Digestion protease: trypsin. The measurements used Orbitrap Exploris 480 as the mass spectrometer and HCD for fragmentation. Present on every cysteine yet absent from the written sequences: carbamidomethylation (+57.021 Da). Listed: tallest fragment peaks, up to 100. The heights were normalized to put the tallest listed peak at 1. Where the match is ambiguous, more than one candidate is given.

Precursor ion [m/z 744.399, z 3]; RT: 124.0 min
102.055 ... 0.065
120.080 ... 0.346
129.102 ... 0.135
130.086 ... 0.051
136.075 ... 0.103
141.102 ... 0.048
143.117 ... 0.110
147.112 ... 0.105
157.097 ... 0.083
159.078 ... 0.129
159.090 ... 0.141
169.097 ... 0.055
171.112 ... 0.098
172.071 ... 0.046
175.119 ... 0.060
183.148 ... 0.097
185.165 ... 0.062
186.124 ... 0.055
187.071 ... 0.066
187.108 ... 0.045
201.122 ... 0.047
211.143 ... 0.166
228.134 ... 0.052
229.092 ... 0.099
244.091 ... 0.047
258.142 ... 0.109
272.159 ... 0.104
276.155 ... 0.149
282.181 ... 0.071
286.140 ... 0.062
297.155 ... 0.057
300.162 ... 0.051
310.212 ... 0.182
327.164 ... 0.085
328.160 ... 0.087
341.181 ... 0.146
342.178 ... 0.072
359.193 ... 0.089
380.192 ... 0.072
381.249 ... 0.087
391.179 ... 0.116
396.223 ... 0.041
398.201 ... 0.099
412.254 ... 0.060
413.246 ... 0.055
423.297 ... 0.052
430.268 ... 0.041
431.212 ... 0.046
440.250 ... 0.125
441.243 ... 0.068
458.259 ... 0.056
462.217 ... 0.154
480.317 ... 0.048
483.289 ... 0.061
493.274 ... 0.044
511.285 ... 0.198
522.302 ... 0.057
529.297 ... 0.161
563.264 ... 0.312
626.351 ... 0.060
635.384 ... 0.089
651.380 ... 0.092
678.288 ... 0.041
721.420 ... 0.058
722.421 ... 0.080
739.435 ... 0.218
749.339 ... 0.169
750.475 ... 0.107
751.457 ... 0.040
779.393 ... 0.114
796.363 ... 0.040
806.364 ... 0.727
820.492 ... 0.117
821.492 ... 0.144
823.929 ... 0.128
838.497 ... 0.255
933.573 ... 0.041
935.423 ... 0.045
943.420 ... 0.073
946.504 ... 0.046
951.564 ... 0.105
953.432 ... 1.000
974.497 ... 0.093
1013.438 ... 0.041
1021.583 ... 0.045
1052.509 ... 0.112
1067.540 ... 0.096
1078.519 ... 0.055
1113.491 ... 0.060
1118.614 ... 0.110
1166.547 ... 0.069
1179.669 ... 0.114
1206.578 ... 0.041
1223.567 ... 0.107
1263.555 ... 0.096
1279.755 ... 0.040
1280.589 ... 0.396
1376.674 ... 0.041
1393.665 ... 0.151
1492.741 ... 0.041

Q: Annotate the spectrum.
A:
ion	m/z
y1 +K	147.112
y2 +E	276.155
y3 +D	391.179
y4 +A	462.217
y5 +T	563.264
y6 +W	749.339
y7 +G	806.364
y8 +F	953.432
y9 +V	1052.509
y10 +N	1166.547
y11 +G	1223.567
y12 +G	1280.589
y13 +I	1393.665
y14 +V	1492.741
b2 +TG	159.078
b3 +L	272.159
b4 +S	359.193
b5 +V	458.259
b6 +A	529.297
b7 +P	626.351
b8 +I	739.435
b9 +V	838.497
b13	1179.669
y1-H2O	129.102
y1-NH3	130.086
y2-H2O	258.142
y8-H2O	935.423
y12-NH3	1263.555
b4-H2O	341.181
b5-H2O	440.250
b6-H2O	511.285
b8-H2O	721.420
b9-H2O	820.492
b10-H2O	933.573
a5	430.268
internal AP-CO	141.102
internal GL-CO	143.117
internal AP	169.097
internal GL	171.112
internal GN	172.071
internal PI-CO	183.148
internal AD	187.071
internal SV	187.108
internal LS	201.122
internal PI	211.143
internal IGG	228.134
internal GGN	229.092
internal API	282.181
internal PIV	310.212
internal GGNV	328.160
internal IGGN	342.178
internal VAPI	381.249
internal PIVI	423.297
internal PIVIG	480.317
E immonium	102.055
F immonium	120.080
W immonium	159.090

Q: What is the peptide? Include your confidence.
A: TGLSVAPIVIGGNVFGWTADEK 99%

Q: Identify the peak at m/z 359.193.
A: The annotation at m/z 359.193 is b4, which stands for the first 4 residues (TGLS), charge 1+.

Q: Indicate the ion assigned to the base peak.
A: The ion at m/z 953.432 is y8, corresponding to the last 8 residues (FGWTADEK), charge 1+.

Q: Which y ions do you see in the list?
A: y1, y2, y3, y4, y5, y6, y7, y8, y9, y10, y11, y12, y13 and y14.